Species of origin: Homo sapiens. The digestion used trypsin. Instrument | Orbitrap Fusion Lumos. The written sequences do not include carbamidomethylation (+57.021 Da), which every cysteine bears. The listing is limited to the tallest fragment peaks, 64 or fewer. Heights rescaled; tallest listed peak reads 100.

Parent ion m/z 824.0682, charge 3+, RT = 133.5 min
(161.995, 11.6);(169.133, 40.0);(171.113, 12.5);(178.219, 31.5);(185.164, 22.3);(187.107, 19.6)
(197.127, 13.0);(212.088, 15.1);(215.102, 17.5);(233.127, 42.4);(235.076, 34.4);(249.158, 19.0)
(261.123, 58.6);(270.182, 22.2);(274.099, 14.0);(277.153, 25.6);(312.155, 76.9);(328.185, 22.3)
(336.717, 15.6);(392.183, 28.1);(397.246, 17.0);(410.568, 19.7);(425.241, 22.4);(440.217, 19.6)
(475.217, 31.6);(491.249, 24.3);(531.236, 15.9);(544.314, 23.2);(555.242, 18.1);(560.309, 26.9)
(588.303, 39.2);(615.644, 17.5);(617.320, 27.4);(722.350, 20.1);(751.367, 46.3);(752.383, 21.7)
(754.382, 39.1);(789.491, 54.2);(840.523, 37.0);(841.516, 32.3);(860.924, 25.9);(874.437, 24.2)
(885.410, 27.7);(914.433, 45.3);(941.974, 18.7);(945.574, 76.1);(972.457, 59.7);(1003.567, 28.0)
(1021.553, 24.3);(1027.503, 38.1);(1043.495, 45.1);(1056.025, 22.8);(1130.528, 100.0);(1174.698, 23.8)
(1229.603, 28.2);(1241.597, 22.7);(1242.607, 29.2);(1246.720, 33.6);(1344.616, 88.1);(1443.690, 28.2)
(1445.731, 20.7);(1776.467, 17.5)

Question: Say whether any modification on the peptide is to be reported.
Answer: None.

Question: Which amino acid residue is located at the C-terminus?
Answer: Lysine, i.e. K.

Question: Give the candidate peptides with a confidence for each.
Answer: YPVDLYYLVDVSASMHNNIEK
Chance of being right: 0.98

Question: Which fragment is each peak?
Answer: 1130.53 y10; 1344.62 y12; 312.16 int. PVD; 972.46 y8; 261.12 b2; 751.37 b6; 914.43 b7; 1043.50 y9; 233.13 a2; 169.13 int. PV-CO; 588.30 b5; 754.38 y6; 1027.50 b8; 475.22 b4; 1242.61 b10 isotope; 1229.60 y11; 1443.69 y13; 392.18 int. DLY; 885.41 y7; 617.32 y5; 560.31 a5; 277.15 int. LY; 491.25 int. VDLY; 1056.03 y18++; 1241.60 b10; 425.24 int. PVDL; 328.19 int. VDL; 722.35 y13++; 187.11 int. VS; 440.22 int. LYY; 249.16 int. LY-CO; 555.24 int. DLYY; 215.10 int. VD; 197.13 int. PV

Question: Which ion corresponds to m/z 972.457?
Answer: The ion y8 gives the peak at m/z 972.457; it corresponds to the last 8 residues (SMHNNIEK), charge 1+.

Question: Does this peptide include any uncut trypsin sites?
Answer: No, none.